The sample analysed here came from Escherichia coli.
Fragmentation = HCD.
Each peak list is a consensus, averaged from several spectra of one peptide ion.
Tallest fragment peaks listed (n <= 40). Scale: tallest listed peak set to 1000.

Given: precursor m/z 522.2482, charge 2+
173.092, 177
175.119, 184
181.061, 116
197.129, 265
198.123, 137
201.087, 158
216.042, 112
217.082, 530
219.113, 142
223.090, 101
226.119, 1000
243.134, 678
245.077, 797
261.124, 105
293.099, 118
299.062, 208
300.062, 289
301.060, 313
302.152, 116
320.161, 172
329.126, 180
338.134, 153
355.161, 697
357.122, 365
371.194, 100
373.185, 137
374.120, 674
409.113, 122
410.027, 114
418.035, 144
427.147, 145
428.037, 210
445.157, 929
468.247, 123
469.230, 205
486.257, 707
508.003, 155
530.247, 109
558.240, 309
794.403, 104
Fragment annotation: internal EA-CO at 173.092, internal PQ-CO at 198.123, internal EA at 201.087, a2 at 217.082, internal PQ at 226.119, y2-H2O at 243.134, b2 at 245.077, internal PQE at 355.161, y3-H2O at 371.194, b3 at 374.120, b4-H2O at 427.147, b4 at 445.157, y4-H2O at 468.247, y4-NH3 at 469.230, y4 at 486.257, a5 at 530.247, b5 at 558.240
Putative peptide: DEEALPQEL, probability 99%
Calculated monoisotopic mass: 1042.4819 Da
Intensity explained: 66%
Stretches of unproven order: D1-E2, P6-L9